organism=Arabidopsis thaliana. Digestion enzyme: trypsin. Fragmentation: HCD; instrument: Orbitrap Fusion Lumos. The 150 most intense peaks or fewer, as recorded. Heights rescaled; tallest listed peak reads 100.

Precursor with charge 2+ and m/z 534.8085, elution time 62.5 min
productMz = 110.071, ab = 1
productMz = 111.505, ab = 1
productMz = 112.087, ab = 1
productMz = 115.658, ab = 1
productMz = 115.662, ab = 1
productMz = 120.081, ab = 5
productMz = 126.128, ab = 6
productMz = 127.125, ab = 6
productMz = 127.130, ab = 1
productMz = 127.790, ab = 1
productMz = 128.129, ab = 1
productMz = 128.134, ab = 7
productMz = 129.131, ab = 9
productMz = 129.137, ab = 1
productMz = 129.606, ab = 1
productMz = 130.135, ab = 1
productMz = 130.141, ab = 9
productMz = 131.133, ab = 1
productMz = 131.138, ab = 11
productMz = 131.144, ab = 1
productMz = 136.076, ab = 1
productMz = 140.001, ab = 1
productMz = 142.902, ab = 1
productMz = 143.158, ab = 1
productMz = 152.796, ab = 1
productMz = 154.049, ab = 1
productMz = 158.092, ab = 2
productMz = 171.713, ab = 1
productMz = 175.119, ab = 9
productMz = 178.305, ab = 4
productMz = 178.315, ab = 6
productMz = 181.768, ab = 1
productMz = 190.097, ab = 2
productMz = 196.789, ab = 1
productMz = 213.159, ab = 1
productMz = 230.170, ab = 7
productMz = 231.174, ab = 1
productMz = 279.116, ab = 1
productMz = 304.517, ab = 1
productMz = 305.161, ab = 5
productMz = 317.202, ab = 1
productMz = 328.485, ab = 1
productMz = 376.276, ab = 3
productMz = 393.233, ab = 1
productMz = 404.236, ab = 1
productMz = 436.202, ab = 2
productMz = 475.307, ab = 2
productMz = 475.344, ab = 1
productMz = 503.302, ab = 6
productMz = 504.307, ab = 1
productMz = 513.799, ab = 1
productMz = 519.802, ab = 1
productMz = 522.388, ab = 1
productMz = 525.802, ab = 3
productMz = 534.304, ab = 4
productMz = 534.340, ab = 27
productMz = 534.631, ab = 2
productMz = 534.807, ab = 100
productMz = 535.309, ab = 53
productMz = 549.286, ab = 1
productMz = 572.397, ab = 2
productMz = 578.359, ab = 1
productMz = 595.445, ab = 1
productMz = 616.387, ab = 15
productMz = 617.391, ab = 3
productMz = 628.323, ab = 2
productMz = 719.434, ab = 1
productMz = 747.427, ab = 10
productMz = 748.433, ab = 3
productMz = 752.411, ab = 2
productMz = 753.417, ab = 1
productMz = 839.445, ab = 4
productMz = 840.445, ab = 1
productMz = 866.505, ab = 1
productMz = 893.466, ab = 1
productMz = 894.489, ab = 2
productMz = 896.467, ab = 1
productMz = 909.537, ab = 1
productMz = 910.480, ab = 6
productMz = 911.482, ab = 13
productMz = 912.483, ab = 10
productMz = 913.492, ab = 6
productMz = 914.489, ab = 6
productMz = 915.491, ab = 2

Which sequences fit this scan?
1. [+229.1629]-SSVLMFR (95%)

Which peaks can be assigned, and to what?
- precursor^2, 534.807
- precursor^2 isotope, 535.309
- b4, 616.387
- reporter, 131.138
- b5, 747.427
- y1, 175.119
- reporter, 130.141
- reporter, 129.131
- whole tag, 230.170
- reporter, 128.134
- reporter, 126.128
- reporter, 127.125
- b3, 503.302
- immonium F, 120.081
- y2-NH3, 305.161
- b4 isotope, 617.391
- precursor-H2O^2, 525.802
- b5 isotope, 748.433
- y1-NH3, 158.092
- y6, 752.411
- b6, 894.489
- y3-NH3, 436.202
- a3, 475.307
- b1, 317.202
- int(MF), 279.116
- reporter, 129.137
- a5, 719.434
- reporter, 130.135
- b3 isotope, 504.307
- y6 isotope, 753.417
- a6, 866.505
- whole tag isotope, 231.174
- b2, 404.236
- reporter, 127.130
- immonium R-NH3, 112.087
- y4-NH3, 549.286
- reporter, 128.129
- reporter, 131.133
- reporter, 131.144
- int(VL), 213.159

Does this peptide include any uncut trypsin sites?
Zero missed sites.

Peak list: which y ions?
y1 and y6.